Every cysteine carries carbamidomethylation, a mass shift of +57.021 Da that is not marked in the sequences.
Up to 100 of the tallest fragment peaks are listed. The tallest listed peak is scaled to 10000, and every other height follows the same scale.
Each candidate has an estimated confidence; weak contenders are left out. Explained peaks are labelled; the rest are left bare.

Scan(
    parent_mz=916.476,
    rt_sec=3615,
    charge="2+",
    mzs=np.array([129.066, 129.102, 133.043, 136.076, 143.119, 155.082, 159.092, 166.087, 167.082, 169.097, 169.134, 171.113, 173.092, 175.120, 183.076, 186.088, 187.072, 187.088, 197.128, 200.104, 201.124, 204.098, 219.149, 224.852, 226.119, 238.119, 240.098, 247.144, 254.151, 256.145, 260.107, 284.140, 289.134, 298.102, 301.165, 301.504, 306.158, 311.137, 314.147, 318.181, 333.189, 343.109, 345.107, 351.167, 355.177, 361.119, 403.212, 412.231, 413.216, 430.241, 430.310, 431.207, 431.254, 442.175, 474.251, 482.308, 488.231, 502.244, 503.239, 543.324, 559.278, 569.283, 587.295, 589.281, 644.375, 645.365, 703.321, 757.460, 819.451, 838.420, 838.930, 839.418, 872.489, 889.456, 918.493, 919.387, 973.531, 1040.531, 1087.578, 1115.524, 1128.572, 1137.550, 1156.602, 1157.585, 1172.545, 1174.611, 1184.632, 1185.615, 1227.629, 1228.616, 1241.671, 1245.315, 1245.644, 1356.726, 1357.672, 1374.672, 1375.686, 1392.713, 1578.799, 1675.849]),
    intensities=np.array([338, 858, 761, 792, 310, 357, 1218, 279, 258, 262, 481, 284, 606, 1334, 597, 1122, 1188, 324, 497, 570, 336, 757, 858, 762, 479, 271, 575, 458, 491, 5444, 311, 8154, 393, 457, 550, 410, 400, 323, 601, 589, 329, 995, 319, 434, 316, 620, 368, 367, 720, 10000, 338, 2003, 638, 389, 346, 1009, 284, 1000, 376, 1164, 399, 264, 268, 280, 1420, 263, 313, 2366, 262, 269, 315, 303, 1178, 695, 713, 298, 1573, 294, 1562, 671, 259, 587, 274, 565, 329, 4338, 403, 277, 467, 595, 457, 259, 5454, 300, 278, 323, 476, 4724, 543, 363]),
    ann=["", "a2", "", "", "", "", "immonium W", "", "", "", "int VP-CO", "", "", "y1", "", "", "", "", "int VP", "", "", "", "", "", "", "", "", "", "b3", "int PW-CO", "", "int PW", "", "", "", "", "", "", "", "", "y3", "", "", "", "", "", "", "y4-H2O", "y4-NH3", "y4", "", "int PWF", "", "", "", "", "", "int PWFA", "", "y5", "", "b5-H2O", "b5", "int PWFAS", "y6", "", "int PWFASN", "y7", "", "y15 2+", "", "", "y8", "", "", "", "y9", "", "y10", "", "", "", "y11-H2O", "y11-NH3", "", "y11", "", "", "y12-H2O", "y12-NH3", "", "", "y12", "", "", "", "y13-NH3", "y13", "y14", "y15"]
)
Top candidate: GVPWFASNTDLTIPSAR [0.99]
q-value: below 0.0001; Stretches of unproven order: G1-V2, S15-A16

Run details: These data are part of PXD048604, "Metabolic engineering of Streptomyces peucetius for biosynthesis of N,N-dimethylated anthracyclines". The material is from Streptomyces peucetius subsp. caesius. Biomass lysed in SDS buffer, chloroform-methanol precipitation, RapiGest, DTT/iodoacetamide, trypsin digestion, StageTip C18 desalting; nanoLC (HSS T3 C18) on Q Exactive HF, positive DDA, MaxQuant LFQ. Protein cleavage by trypsin. Instrument: Q Exactive HF (fragmentation by HCD).